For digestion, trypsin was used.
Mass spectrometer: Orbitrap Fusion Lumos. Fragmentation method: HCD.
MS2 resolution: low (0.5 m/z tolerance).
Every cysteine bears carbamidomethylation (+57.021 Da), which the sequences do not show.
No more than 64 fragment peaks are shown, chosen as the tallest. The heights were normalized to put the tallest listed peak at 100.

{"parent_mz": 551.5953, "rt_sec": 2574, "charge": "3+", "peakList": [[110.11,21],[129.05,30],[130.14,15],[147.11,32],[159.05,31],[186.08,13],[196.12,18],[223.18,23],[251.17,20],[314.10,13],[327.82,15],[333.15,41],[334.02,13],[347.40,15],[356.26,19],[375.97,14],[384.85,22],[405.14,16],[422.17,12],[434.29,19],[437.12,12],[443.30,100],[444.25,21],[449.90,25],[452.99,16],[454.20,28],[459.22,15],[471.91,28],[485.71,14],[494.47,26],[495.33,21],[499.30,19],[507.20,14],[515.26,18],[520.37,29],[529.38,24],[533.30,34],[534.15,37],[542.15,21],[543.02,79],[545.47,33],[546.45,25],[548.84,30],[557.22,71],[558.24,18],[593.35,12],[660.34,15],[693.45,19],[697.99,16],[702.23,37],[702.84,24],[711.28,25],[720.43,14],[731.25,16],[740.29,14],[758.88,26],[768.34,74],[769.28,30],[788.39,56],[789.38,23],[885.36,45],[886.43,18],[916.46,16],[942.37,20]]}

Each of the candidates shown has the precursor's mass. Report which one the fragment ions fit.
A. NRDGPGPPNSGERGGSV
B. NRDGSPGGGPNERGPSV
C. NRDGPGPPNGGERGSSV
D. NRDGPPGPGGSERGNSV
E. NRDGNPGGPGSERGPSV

NRDGNPGGPGSERGPSV, candidate E. The counts of b and y ions that match are 5 for A, 5 for B, 5 for C, 6 for D and 14 for E.

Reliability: 0.99
Identified fragments: 327.82 [b(6)^2], 356.26 [b(7)^2], 384.85 [b(8)^2], 443.30 [y(9)^2], 471.91 [y(10)^2], 515.26 [y(5)], 548.84 [y(12)^2], 557.22 [b(5)], 558.24 [b(5) iso1], 711.28 [b(7)], 731.25 [y(7)], 768.34 [b(8) or b(16)^2], 788.39 [y(8)], 789.38 [y(8) iso1], 885.36 [y(9)], 886.43 [y(9) iso1], 942.37 [y(10)]